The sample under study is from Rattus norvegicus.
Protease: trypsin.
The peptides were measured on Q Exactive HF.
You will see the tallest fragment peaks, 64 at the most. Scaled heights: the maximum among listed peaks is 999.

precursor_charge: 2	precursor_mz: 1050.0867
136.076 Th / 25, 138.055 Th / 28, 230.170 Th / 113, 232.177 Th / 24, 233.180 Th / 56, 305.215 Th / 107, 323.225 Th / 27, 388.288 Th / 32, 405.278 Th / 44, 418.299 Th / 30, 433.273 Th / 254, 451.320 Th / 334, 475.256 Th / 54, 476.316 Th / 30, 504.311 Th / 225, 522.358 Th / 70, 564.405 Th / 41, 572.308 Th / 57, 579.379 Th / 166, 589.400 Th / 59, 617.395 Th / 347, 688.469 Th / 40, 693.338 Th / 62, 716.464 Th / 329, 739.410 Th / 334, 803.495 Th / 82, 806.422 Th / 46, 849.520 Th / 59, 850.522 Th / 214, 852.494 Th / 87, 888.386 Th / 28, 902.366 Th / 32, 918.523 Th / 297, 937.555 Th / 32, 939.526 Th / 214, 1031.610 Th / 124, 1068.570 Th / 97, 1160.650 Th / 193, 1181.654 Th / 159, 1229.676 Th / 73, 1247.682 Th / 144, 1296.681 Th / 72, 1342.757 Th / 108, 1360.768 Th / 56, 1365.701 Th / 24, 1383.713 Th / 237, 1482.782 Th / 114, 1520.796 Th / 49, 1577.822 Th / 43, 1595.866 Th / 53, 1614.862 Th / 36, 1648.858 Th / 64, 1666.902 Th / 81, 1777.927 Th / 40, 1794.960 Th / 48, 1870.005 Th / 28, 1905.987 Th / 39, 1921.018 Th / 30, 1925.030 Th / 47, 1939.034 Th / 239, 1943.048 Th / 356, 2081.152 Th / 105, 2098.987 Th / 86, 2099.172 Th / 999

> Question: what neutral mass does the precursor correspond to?
2098.159 Da, calculated as (m/z − 1.00728) × 2.

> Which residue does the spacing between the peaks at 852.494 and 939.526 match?
Between the peaks lies a gap of 87.032, matching serine (S), for which the residue mass is 87.032.

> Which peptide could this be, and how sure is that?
{"(tmtpro)-QALVSDLESIC(cam)GAK(tmtpro)": "very high, 99%"}

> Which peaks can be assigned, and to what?
2099.172  p
617.395  b3
451.320  y1
739.410  y4
716.464  b4
918.523  b6
433.273  b1
1383.713  y10
504.311  b2
939.526  y6
1160.650  b8
579.379  y3
1181.654  y8
1247.682  b9
1031.610  b7
1482.782  y11
1342.757  b10-H2O
305.215  whole tag
1068.570  y7
852.494  y5
803.495  b5
1666.902  y13
1229.676  b9-H2O
1296.681  y9
522.358  y2
1648.858  b13
589.400  a3
1360.768  b10
1595.866  y12
1520.796  b11
405.278  a1
1577.822  b12
688.469  a4
476.316  a2
1365.701  y10-H2O

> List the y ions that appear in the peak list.
y1, y2, y3, y4, y5, y6, y7, y8, y9, y10, y11, y12 and y13.